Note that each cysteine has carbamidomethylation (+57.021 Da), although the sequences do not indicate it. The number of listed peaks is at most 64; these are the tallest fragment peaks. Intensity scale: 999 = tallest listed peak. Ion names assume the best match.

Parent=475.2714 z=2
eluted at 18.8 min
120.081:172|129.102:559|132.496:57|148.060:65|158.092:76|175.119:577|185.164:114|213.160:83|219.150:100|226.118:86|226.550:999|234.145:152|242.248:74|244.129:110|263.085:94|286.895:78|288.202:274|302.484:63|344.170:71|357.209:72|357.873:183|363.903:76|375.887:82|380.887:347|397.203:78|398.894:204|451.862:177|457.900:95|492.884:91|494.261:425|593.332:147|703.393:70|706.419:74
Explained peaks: 120.081 imm(F), 129.102 y1-H2O, 226.118 b2-H2O, 244.129 b2, 357.209 b3, 494.261 y4, 593.332 y5, 706.419 y6
Possible identities: {"KDIVFEAK": "fairly high"}
Formula: C44H72N10O13
Matched intensity: 28%
Backbone bonds with an ion: 3 of 7
Protein: Uncharacterized protein (FOMPIDRAFT_124888, S8ETQ4)
Location: 170-177
Observed mass: 948.528 Da

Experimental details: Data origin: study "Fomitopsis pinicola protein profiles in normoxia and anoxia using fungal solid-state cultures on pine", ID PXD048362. Derived from Fomitopsis pinicola. Shotgun proteomics compared the brown-rot fungus Fomitopsis pinicola grown in solid-state culture on pine wood under normoxia (air) and anoxia (nitrogen). The aim was to characterise the molecular changes, including wood-degrading enzymes, induced by each atmosphere. Proteolysis: trypsin. Tandem mass spectra were obtained on Orbitrap Exploris 480.